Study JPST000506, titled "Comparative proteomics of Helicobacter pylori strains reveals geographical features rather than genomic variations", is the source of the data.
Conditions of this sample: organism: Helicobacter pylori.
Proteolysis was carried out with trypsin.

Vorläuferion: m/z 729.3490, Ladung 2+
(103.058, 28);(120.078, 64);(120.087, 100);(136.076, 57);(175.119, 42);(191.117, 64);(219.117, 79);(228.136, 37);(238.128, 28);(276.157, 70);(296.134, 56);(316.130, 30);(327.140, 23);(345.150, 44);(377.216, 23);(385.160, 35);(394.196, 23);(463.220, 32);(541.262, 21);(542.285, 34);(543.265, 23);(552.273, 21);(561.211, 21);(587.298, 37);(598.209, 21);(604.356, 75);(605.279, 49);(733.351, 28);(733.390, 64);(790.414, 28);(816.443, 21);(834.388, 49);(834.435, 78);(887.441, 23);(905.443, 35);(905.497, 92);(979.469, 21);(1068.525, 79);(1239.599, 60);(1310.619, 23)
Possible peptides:
#1 FAGNYATENLTTR 0.99
Chemical formula: C63H96N18O22 | Precursor mass error: -7.7 ppm | Explained intensity: 38% | Species: Helicobacter pylori | Neutral mass: 1456.683 Da
Ions assigned: 175.119 y1 | 377.216 y3 | 733.390 y6 | 834.435 y7 | 1068.525 y9 | 1239.599 y11 | 1310.619 y12 | 219.117 b2 | 887.441 y8-H2O | 191.117 a2 | 120.078 imm. F | 136.076 imm. Y